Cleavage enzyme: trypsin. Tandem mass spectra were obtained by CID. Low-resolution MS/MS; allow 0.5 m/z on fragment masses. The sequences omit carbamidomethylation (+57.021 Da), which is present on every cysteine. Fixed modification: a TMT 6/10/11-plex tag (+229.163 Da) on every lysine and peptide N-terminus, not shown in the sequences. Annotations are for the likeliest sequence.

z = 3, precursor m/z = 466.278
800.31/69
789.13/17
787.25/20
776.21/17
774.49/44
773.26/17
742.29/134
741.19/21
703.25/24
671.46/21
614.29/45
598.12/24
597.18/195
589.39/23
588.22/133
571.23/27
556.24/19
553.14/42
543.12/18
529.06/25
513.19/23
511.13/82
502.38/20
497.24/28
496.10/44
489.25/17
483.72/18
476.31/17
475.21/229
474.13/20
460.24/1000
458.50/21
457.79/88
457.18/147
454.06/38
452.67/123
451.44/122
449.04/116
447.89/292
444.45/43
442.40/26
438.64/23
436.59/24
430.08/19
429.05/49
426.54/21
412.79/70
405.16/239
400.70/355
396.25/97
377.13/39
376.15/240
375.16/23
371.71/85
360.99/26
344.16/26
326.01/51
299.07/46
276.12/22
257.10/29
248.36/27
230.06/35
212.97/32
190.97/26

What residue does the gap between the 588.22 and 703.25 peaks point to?
The gap equals 115.03 and corresponds to aspartate (D), which has a residue mass of 115.03.

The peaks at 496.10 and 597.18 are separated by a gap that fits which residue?
The gap amounts to 101.08; the matching residue is threonine (T) at residue mass 101.05.

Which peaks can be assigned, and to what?
460.24 [precursor-H2O+++], 400.70 [y5++], 376.15 [y1], 405.16 [b5++], 475.21 [y2], 597.18 [b3], 457.18 [y2-H2O], 588.22 [y3], 452.67 [b6-H2O++], 451.44 [y6++], 396.25 [b5-H2O++], 800.31 [y5], 496.10 [b2], 377.13 [y1 isotope], 571.23 [y3-NH3], 598.12 [b3 isotope], 703.25 [y4], 589.39 [y3 isotope], 476.31 [y2 isotope]

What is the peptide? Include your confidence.
  EHTPDIVK | 0.99

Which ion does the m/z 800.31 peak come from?
m/z 800.31 corresponds to y5, i.e. the last 5 residues (PDIVK), charge 1+.

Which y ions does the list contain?
y1, y2, y3, y4, y5 and y6.

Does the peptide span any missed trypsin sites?
No.

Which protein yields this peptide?
Rabenosyn-5 (RBSN, Q9H1K0), residues 270 to 277.